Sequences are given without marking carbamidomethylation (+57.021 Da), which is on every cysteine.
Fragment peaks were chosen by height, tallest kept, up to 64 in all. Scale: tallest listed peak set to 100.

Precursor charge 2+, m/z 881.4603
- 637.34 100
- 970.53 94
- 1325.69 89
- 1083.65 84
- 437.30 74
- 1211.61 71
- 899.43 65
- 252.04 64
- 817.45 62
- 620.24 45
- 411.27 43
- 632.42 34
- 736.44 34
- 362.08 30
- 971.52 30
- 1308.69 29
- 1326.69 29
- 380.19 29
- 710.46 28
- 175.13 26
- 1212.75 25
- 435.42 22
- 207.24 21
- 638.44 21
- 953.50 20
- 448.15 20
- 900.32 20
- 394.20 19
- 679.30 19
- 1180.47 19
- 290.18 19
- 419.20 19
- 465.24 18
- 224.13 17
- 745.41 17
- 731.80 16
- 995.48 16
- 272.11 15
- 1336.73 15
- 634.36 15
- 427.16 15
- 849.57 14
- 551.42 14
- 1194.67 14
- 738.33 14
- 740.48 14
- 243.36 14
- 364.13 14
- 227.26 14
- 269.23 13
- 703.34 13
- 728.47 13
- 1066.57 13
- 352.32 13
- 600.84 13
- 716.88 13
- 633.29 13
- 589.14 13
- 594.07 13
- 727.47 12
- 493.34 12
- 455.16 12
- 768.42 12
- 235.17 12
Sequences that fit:
1. LWHNQIAYVPEHVR	99%
PTMs: none | Elemental formula: C82H120N24O20 | Monoisotopic mass: 1760.9111 Da | Backbone bonds with an ion: 10 of 13 | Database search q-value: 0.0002 | Protein: Volume-regulated anion channel subunit LRRC8E (LRRC8E, Q6NSJ5) | Residues: 637-650
Explained peaks: 175.13: y1+, 411.27: y3+, 637.34: y5+, 736.44: y6+, 899.43: y7+, 970.53: y8+, 1083.65: y9+, 1211.61: y10+, 1325.69: y11+, 731.80: y12++, 437.30: b3+, 551.42: b4+, 679.30: b5+, 394.20: y3-NH3+, 953.50: y8-NH3+, 1066.57: y9-NH3+, 1308.69: y11-NH3+, 419.20: b3-H2O+, 272.11: a2+, 1194.67: y10-NH3+ or a10+, 638.44: y5+ isotope, 900.32: y7+ isotope, 971.52: y8+ isotope, 1212.75: y10+ isotope, 1326.69: y11+ isotope

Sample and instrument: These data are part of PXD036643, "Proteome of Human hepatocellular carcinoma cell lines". The sample comes from Homo sapiens. Proteins were subjected to digestion with trypsin. MS/MS on Q Exactive HF, fragmentation by HCD. Expect fragment mass errors of up to 0.5 m/z.